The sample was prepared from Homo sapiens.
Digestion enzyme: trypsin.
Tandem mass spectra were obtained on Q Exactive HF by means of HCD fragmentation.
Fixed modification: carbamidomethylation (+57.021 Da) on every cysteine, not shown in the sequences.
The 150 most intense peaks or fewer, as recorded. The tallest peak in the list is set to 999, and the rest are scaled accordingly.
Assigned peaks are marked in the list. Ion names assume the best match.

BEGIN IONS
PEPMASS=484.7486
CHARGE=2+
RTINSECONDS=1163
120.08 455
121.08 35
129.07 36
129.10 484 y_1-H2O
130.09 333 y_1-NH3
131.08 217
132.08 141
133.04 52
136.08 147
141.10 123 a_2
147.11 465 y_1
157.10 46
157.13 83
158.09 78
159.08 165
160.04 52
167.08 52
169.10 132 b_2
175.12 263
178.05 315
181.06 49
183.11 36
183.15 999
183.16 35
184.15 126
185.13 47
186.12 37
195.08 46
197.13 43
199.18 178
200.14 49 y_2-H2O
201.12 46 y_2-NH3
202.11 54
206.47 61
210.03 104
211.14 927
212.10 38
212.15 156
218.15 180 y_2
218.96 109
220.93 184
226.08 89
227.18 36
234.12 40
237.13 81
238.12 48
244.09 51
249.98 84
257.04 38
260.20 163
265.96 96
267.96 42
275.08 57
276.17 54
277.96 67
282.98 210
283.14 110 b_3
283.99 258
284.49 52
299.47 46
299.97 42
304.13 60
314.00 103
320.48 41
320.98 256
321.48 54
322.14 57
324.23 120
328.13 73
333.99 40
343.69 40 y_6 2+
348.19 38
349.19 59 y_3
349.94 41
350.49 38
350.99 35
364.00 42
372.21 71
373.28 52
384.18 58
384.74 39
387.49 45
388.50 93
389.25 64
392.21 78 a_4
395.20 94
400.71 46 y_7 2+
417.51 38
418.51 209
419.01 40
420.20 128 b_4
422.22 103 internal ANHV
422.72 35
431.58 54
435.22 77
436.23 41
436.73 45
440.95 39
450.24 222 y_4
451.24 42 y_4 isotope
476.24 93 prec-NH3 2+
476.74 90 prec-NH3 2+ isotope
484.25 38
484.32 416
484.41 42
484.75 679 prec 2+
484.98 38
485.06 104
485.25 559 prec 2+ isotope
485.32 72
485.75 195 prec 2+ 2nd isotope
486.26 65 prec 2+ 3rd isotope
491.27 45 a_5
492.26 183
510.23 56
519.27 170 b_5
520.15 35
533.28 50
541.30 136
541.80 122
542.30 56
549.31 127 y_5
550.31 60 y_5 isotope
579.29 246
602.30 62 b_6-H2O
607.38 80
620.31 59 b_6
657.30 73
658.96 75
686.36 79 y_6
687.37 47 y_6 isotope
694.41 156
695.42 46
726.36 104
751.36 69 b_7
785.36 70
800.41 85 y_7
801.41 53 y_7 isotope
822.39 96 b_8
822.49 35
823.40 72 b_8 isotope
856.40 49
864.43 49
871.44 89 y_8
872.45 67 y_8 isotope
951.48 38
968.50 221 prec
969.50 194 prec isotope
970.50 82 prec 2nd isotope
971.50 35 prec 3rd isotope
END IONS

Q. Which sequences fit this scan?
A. PANHVTMAK [fairly high, 90%]

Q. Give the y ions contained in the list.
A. y1, y2, y3, y4, y5, y6, y7 and y8.

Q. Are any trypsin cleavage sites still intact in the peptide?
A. No missed sites.

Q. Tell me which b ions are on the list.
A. b2, b3, b4, b5, b6, b7 and b8.